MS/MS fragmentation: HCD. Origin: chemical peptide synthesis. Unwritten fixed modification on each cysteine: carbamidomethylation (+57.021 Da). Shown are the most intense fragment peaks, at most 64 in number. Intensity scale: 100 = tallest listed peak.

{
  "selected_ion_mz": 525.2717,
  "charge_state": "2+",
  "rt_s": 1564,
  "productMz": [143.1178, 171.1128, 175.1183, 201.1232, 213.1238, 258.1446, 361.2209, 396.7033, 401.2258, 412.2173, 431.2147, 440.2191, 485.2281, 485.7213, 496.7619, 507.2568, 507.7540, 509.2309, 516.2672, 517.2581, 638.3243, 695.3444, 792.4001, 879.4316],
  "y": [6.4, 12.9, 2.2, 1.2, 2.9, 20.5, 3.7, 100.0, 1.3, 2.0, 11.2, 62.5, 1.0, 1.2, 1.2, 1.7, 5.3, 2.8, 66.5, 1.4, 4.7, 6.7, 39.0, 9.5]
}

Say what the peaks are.
175.12 y1+ +R, 361.22 y3+ +SV, 638.32 y5+ +NY, 695.34 y6+ +G, 792.40 y7+ +P, 396.70 y7++, 879.43 y8+ +S, 440.22 y8++, 496.76 y9++ +L, 171.11 b2+ +GL, 258.14 b3+ +S, 412.22 b5+ +PG, 507.26 y4-NH3+, 431.21 y8-H2O++, 509.23 b6-NH3+, 143.12 a2+, 516.27 precursor-H2O++, 201.12 int LS

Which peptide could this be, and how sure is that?
GLSPGNYSVR
Match confidence: very high

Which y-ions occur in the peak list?
y1, y3, y5, y6, y7, y8 and y9.

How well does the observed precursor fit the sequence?
The deviation from the calculated m/z of 525.2724 is -1.2 ppm.

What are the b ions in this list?
b2, b3 and b5.